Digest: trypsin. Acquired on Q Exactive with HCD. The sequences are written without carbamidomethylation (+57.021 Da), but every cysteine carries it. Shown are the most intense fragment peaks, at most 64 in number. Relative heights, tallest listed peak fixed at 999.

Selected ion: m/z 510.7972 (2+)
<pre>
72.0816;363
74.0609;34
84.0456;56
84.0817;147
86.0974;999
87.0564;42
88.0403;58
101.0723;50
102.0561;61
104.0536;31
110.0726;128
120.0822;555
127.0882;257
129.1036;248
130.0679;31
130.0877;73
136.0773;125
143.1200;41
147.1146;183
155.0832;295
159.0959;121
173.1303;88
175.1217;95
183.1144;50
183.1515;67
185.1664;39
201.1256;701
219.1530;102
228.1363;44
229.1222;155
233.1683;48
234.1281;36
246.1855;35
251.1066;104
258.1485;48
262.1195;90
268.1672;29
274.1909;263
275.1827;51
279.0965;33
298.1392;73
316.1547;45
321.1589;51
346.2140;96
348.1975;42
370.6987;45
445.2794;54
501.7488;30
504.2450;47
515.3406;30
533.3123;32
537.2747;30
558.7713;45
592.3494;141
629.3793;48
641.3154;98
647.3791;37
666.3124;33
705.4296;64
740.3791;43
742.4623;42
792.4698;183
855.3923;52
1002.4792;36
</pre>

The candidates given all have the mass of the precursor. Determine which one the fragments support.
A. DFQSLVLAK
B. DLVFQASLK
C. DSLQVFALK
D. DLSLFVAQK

D, namely DLSLFVAQK.

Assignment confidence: 99%
Fragment assignments: 147.11 y1; 346.21 y3; 445.28 y4; 592.35 y5; 705.43 y6; 792.47 y7; 229.12 b2; 316.15 b3; 129.10 y1-18; 130.09 y1-17; 258.15 y2-17; 298.14 b3-18; 88.04 a1; 201.13 a2; 348.20 internal-SLF; 72.08 imm. V; 84.05 imm. Q-17; 84.08 imm. K-17; 86.10 imm. L/I; 101.07 imm. Q; 120.08 imm. F